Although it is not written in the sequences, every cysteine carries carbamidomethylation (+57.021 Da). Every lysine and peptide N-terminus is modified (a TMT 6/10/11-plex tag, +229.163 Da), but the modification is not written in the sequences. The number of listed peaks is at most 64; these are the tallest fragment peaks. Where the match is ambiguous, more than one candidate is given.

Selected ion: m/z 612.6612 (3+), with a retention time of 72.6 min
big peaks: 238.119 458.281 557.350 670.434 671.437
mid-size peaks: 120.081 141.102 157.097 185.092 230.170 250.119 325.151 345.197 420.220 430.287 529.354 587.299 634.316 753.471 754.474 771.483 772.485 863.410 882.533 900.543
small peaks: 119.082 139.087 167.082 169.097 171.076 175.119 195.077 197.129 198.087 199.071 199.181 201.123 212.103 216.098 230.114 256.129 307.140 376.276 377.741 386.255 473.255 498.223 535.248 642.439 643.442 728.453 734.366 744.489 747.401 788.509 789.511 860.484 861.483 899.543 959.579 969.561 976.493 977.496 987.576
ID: NENFEIIIVDTSGR [90%]
PTMs: only the fixed ones
Chemical formula: C77[13C]4H131N20[15N]O27
Bonds covered: 10 of 13
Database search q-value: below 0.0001
Species: Homo sapiens
Stretches of unproven order: N1-E2, T11-G13
Matched peaks:
mz,ion
175.119,y1
420.220,y4
535.248,y5
634.316,y6
747.401,y7
860.484,y8
473.255,b2
587.299,b3
734.366,b4
863.410,b5
976.493,b6
120.081,imm(F)
230.170,intact tag
861.483,y8 M+1

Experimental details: The sample comes from Homo sapiens. Recorded for this sample: strain: HEK293; material: cell lysate; treatment: anti-myc co-immunoprecipitation (PMP22 bait); extract: anti-myc immunoprecipitate; method: TMT 6-plex, MudPIT LC-MS/MS. The digesting enzyme was trypsin. Fragmentation technique: HCD.